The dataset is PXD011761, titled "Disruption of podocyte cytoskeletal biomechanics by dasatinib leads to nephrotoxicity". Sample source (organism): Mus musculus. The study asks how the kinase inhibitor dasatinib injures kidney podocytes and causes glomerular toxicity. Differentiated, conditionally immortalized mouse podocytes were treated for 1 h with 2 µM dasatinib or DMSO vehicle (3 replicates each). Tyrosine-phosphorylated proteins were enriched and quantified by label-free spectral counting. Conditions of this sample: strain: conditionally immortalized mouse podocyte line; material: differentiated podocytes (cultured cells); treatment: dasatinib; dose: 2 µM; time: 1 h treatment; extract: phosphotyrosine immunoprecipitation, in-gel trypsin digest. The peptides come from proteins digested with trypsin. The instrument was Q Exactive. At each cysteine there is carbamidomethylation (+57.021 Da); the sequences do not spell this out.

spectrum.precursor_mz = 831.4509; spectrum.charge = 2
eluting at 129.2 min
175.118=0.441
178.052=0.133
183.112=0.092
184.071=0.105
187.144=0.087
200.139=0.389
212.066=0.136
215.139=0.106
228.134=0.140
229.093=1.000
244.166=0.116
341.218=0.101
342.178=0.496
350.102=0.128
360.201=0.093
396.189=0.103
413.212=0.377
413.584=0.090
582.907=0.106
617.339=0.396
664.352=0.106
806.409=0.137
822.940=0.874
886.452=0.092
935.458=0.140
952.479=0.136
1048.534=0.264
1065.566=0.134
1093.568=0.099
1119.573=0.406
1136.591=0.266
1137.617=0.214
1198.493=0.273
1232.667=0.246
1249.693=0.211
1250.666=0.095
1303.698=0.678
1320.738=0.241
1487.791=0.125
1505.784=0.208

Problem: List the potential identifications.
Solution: NNIALALEVTYRER
Confidence in the match: almost certain, 99%
Alternatives: nothing close

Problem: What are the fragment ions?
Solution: 175.118: y(1); 200.139: internal-NI-CO; 212.066: b(2)-NH3; 228.134: internal-NI; 229.093: b(2); 342.178: b(3); 396.189: b(4)-NH3; 413.212: b(4); 806.409: y(6)-NH3; 822.940: precursor-NH3++; 935.458: y(7)-NH3; 952.479: y(7); 1048.534: y(8)-NH3; 1065.566: y(8); 1119.573: y(9)-NH3; 1136.591: y(9); 1232.667: y(10)-NH3; 1249.693: y(10); 1303.698: y(11)-NH3; 1320.738: y(11); 1487.791: b(13)